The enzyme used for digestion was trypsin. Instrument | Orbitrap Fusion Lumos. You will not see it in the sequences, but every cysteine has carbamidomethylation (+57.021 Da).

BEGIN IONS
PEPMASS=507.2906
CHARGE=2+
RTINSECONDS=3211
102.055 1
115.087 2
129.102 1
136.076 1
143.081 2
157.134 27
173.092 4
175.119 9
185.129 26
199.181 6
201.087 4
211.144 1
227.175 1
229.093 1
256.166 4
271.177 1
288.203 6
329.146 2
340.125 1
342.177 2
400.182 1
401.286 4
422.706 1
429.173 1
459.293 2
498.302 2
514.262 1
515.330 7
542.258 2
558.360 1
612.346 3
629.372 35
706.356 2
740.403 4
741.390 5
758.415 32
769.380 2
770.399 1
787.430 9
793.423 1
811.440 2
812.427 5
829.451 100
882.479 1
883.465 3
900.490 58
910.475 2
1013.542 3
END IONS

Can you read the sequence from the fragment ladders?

Precursor (2+) at m/z 507.2906: neutral mass 1012.567 Da.

Series: y; read from: C-terminus; start: water plus a proton (19.018):
y1 175.119: +156.101 = R
y2 288.203: +113.084 = L/I
y3 401.286: +113.083 = L/I
y4 515.330: +114.044 = N
y5 629.372: +114.042 = N
y6 758.415: +129.043 = E
y7 829.451: +71.036 = A
y8 900.490: +71.039 = A
Intact peptide (MH+) less the final y ion: 113.08 = L/I

b ions in order from the N-terminus, measured from a proton (1.007):
b2 185.129: +184.122 = a gap that could be A + L/I
b3 256.166: +71.037 = A

The peptide assignment is LAAENNLLR, for which the calculated mass is 1012.567 Da. The masses do not tell L from I, so that choice is not read from the ladders.

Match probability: 99%
Peaks accounted for:
immonium E	102.055
int. AA-CO	115.087
int. AA	143.081
a2	157.134
int. AE-CO	173.092
y1	175.119
b2	185.129
int. LL-CO	199.181
int. AE	201.087
int. LL	227.175
int. NN	229.093
b3	256.166
y2-NH3	271.177
y2	288.203
int. NNL	342.177
y3	401.286
int. AENN	429.173
y4-NH3	498.302
y4	515.330
y5-NH3	612.346
y5	629.372
y6-H2O	740.403
y6-NH3	741.390
y6	758.415
y7-H2O	811.440
y7-NH3	812.427
y7	829.451
y8-H2O	882.479
y8-NH3	883.465
y8	900.490